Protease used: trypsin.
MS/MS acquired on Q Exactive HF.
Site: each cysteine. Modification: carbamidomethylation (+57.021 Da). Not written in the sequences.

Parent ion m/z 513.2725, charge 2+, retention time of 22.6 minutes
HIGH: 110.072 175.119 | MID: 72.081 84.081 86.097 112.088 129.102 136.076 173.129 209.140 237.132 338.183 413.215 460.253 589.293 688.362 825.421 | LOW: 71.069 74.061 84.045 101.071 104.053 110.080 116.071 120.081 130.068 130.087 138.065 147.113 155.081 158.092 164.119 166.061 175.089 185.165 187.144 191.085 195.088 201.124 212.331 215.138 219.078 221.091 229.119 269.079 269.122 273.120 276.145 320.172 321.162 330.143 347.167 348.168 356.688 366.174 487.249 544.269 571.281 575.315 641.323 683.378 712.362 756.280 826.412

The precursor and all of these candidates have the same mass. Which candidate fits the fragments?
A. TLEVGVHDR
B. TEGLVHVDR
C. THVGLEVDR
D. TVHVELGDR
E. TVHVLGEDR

Candidate D, TVHVELGDR.

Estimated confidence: 99%
Interpreted peaks: immonium V (72.081); a1 (74.061); immonium E-H2O (84.045); immonium L/I (86.097); immonium H (110.072); immonium R-NH3 (112.088); y1-NH3 (158.092); a2 (173.129); y1 (175.119); b2 (201.124); int VH-CO (209.140); int VE (229.119); int VH (237.132); y2-NH3 (273.120); b3-H2O (320.172); y3-NH3 (330.143); b3 (338.183); y3 (347.167); int HVE-H2O (348.168); int HVE (366.174); y7^2 (413.215); y4 (460.253); y5-H2O (571.281); y5 (589.293); y6 (688.362); y7 (825.421)